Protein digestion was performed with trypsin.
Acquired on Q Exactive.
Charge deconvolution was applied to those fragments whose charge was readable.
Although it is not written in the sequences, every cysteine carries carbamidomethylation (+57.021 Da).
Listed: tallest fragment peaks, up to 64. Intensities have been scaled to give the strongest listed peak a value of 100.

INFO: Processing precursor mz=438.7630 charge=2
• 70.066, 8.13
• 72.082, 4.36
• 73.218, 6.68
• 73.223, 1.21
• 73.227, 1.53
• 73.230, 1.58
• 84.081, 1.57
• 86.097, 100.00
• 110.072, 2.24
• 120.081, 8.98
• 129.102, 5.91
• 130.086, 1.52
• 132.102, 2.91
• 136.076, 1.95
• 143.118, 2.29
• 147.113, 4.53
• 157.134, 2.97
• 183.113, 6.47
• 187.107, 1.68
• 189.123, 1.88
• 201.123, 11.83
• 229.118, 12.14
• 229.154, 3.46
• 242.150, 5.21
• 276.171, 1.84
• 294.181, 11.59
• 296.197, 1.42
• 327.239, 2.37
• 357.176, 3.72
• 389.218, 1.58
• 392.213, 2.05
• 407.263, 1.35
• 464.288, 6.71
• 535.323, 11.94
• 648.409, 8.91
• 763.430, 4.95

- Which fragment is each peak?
  Imm-L/I = 86.10, b2 = 229.12, y5 = 535.32, a2 = 201.12, y2 = 294.18, Imm-F = 120.08, y6 = 648.41, y4 = 464.29, y1-H2O = 129.10, int. IAG = 242.15, y7 = 763.43, y1 = 147.11, int. DIAG = 357.18, y2-H2O = 276.17, int. AGIF = 389.22, Imm-K-NH3 = 84.08, y1-NH3 = 130.09, y3 = 407.26

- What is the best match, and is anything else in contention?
  LDIAGIFK (99%)

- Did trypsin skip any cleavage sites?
  No missed sites.

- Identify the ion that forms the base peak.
  Peak m/z 86.097 -> Imm-L/I: the immonium ion of leucine or isoleucine.